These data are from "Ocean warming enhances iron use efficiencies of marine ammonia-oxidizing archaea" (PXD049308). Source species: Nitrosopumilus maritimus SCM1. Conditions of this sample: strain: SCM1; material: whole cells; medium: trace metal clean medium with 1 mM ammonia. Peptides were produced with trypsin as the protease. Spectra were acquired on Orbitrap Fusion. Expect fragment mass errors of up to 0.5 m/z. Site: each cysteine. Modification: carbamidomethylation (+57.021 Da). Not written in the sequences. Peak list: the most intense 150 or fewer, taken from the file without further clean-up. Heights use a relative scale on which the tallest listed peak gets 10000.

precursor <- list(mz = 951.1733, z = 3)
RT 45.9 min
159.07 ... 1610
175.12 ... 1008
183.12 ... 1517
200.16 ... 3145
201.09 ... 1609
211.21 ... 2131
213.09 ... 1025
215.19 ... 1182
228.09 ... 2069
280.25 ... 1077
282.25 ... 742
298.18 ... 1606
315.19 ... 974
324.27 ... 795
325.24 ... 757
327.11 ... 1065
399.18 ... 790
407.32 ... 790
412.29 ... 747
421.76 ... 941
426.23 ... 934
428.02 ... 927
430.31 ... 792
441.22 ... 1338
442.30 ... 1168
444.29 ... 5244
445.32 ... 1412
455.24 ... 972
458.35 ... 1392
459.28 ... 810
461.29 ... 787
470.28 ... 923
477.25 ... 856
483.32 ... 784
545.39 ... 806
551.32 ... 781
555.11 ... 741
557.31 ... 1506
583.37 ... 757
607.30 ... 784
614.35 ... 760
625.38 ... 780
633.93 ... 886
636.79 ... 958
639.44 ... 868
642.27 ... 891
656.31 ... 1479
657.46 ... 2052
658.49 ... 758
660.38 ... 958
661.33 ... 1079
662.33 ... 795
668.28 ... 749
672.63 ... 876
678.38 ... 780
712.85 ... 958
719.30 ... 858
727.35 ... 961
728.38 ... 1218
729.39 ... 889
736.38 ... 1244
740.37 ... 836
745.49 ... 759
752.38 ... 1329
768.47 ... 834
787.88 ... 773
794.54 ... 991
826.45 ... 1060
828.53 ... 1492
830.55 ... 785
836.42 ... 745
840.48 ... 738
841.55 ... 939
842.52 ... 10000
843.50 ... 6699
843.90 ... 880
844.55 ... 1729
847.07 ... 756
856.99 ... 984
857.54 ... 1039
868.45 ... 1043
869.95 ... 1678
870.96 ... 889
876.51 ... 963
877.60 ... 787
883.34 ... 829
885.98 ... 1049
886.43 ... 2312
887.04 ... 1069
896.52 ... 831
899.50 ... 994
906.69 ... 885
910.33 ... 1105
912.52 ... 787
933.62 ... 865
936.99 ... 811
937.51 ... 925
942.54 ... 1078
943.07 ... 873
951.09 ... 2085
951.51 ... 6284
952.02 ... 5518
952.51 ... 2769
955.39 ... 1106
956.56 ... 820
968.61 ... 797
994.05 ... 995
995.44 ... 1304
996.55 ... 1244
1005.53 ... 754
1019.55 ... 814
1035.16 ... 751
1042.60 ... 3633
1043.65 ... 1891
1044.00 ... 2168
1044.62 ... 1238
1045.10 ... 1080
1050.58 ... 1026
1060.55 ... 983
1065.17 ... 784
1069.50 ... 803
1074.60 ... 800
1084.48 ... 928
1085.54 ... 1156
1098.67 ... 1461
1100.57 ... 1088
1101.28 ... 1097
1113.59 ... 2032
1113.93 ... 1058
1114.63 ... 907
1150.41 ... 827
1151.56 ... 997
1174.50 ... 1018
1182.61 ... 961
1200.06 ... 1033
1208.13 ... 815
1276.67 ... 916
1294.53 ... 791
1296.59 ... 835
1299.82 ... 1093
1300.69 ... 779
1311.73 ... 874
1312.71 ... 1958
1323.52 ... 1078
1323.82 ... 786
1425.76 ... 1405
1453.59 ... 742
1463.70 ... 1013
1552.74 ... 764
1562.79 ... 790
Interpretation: NISEIGNNQQNVIQWASLPSITPSIK
Match confidence: high
Chemical formula: C125H203N35O41 | Calculated monoisotopic mass: 2850.4876 Da | Matched intensity: 30% | Cleavages seen: 15 of 25 | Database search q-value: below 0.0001 | Source protein: Peptidase U62 modulator of DNA gyrase (Nmar_0591, A9A358) | Observed mass: 2850.498 Da | Residues the ladder does not order: N1-I2, E4-I5, N8-V12, S17-L18, S20-I21, P23-S24, I25-K26
Annotation: y8 = 842.52, y8 isotope = 843.50, y4 = 444.29, y10 = 1042.60, a2 = 200.16, b2 = 228.09, y11 = 1113.59, y24++ = 1312.71, y10 isotope = 1043.65, b15++ = 869.95, imm. W = 159.07, b3-NH3 = 298.18, b5 = 557.31, y4 isotope = 445.32, b7 = 728.38, y12 = 1299.82, b3 = 315.19, b13++ = 712.85, y8++ or b8++ = 421.76, b4-H2O or y4-H2O = 426.23, b12 = 1311.73, b24++ = 1296.59, y5 = 545.39, b12-NH3 = 1294.53, y12 isotope = 1300.69, b14 = 1552.74, b6 = 614.35, y7 = 745.49